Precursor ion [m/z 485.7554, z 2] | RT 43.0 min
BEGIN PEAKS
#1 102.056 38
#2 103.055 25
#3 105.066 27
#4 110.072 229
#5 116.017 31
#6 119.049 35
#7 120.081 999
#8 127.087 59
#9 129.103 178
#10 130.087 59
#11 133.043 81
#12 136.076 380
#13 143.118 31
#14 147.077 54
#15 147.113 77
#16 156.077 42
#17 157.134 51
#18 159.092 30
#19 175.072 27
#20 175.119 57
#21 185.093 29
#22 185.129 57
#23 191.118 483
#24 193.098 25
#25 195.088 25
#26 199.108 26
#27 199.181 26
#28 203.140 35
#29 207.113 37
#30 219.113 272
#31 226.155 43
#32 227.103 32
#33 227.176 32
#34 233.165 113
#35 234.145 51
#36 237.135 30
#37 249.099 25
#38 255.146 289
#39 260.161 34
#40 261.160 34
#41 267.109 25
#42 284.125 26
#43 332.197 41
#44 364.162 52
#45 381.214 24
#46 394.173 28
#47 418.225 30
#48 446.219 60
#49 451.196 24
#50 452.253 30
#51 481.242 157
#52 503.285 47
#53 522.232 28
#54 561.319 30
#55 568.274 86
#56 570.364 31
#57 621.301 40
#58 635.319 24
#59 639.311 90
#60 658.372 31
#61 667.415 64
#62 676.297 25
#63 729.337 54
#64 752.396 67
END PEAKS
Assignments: 102.06 is Imm-E | 110.07 is Imm-H | 120.08 is Imm-F | 157.13 is int. LA-CO | 185.09 is int. SP | 185.13 is int. LA | 191.12 is a2+ | 199.11 is int. PE-CO | 219.11 is b2+ | 227.10 is int. PE | 233.17 is int. FL-CO | 237.14 is y2-H2O+ | 249.10 is int. EH-H2O | 255.15 is y2+ | 261.16 is int. FL | 267.11 is int. EH | 332.20 is b3+ | 364.16 is int. PEH | 451.20 is int. SPEH | 481.24 is y4+ | 568.27 is y5+ | 621.30 is y6-H2O+ | 639.31 is y6+ | 752.40 is y7+
What it could be:
1. AFLASPEHV - 0.99
Modifications: none
Chemical formula: C45H67N11O13
Monoisotopic mass: 969.4920 Da
Precursor mass error: +4.4 ppm
Explained intensity: 62%
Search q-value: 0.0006
Protein match: Glutathione S-transferase (LOC100053249, F6VSN2)
Protein positions: 202-210
Protein's organism: Equus caballus
Neutral mass: 969.496 Da
Peptide ends: one end was not made by the enzyme
Order not fixed by the main ion series: A1-F2, P6-E7, H8-V9

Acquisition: The sample was sourced from Equus caballus. Sample conditions: material: synovial fluid; extract: ProteoMiner depleted. Enzymatic digestion was performed using trypsin. Note that the instrument was Q Exactive.